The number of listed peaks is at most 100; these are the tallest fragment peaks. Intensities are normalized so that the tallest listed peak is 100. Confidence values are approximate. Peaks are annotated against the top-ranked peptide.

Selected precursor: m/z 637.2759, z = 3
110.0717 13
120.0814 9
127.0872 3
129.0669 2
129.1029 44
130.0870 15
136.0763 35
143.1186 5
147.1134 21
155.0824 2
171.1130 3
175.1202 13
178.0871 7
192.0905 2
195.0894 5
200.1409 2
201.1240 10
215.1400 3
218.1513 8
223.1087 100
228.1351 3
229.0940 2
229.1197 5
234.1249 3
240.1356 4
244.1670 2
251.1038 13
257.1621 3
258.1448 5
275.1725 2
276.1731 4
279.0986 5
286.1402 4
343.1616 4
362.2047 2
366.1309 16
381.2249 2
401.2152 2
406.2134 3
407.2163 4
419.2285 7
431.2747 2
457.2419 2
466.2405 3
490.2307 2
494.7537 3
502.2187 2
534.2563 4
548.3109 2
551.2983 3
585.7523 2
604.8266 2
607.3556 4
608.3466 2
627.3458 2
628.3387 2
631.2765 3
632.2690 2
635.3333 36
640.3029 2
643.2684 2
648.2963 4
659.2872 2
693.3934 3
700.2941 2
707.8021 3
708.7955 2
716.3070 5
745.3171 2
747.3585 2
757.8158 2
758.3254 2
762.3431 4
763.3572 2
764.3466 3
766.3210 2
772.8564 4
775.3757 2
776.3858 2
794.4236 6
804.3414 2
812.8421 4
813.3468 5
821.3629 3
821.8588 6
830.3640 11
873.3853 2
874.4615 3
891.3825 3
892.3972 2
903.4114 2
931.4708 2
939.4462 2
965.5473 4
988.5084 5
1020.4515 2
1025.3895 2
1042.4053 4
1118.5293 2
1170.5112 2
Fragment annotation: 120.0814 = imm(F) | 129.1029 = y1-H2O | 130.0870 = y1-NH3 | 136.0763 = imm(Y) | 147.1134 = y1 | 200.1409 = int. LN-CO | 201.1240 = int. DL-CO | 223.1087 = a2 | 228.1351 = int. LN | 229.0940 = int. NN | 229.1197 = int. DL | 251.1038 = b2 | 257.1621 = y2-H2O | 258.1448 = y2-NH3 | 275.1725 = y2 | 276.1731 = int. FK | 279.0986 = int. YD | 343.1616 = int. DLN | 362.2047 = y3 | 366.1309 = b3 | 401.2152 = y4-H2O | 419.2285 = y4 | 490.2307 = int. DLNF | 534.2563 = y5 | 585.7523 = y10++ | 631.2765 = parent-H2O+++ | 648.2963 = y6 | 659.2872 = y11++ | 707.8021 = y12-NH3++ | 716.3070 = y12++ | 745.3171 = y7-NH3 | 762.3431 = y7 | 764.3466 = y13-NH3++ | 772.8564 = y13++ | 821.3629 = y14-H2O++ | 821.8588 = y14-NH3++ | 830.3640 = y14++ | 873.3853 = y8-H2O | 891.3825 = y8 | 1025.3895 = y9-NH3 | 1042.4053 = y9 | 1170.5112 = y10
Top hit: SYDLNFKEENNDGSQK, carrying a sodium ion in place of a proton (+21.982 Da) at an undetermined site
Confidence: probable

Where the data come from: Protease used: trypsin. Fragmentation: HCD.